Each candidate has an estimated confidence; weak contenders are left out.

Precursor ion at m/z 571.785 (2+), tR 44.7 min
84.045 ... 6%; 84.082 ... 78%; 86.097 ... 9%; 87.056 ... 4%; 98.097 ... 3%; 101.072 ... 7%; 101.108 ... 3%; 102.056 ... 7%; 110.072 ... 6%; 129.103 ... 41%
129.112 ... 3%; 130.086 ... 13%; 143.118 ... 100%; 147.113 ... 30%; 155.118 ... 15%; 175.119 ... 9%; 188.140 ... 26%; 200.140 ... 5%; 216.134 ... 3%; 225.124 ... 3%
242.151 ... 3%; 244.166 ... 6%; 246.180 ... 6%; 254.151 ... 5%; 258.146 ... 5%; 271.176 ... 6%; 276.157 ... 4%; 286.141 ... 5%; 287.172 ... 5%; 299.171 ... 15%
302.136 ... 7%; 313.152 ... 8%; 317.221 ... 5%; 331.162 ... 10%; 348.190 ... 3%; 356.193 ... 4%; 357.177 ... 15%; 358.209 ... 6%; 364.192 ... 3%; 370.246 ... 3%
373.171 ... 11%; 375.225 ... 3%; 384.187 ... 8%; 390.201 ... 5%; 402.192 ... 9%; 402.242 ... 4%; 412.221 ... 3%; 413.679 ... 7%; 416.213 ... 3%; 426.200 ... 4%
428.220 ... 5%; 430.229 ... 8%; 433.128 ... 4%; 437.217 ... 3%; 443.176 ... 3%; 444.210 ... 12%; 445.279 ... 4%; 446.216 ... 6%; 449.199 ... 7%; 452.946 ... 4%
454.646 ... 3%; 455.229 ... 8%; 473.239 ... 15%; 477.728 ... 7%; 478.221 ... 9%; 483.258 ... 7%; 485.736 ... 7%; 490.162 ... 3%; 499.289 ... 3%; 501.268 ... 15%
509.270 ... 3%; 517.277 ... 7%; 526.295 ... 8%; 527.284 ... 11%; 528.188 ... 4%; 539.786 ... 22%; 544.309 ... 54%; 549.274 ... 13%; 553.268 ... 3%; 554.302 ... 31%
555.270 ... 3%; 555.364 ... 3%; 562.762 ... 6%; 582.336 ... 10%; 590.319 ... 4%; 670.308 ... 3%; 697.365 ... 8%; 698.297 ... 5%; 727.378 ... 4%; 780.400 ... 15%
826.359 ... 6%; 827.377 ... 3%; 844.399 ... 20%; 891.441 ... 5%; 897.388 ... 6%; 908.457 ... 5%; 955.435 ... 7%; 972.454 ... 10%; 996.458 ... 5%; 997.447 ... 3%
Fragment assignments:
y1: 147.113
y2: 246.180
y3: 317.221
y4: 445.279
y5: 582.336
y6: 697.365
y7: 844.399
y8: 972.454
b2: 299.171
b5: 698.297
b6: 826.359
b6++: 413.679
b7: 897.388
b7++: 449.199
b8: 996.458
y1-H2O: 129.103
y1-NH3: 130.086
y7-CH4SO: 780.400
y7-NH3: 827.377
y8-CH4SO: 908.457
y8-NH3: 955.435
y8-H2O++: 477.728
y8-NH3++: 478.221
a1: 143.118
a2: 271.176
p-CH4SO++: 539.786
internal-QM[+15.9949]DH: 528.188
imm(Q-NH3): 84.045
imm(K-NH3): 84.082
imm(L/I): 86.097
imm(Q): 101.072
imm(K): 101.108
imm(H): 110.072
What it could be:
1. [+57.0215]-LQM[+15.9949]DHQAVK - 0.85
2. other - 0.15
Modifications: carbamidomethylation on the N-terminus and oxidation on M3
Calculated monoisotopic mass: 1141.5550 Da
Explained intensity: 50%
Bonds covered: 8 of 8
From protein: 5'-3' exoribonuclease 1 (XRN1, P22147)
Position in protein: 972-980
Order not shown by the fragments: none

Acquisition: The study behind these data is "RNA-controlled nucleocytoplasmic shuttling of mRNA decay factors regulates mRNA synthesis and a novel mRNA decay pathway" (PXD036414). Sample: Saccharomyces cerevisiae. The sample: treatment: anti-FLAG pull-down (bait Xrn1-FLAG); extract: SDS-PAGE in-gel tryptic digest. enzyme=trypsin. How were the spectra acquired? On Q Exactive, using HCD.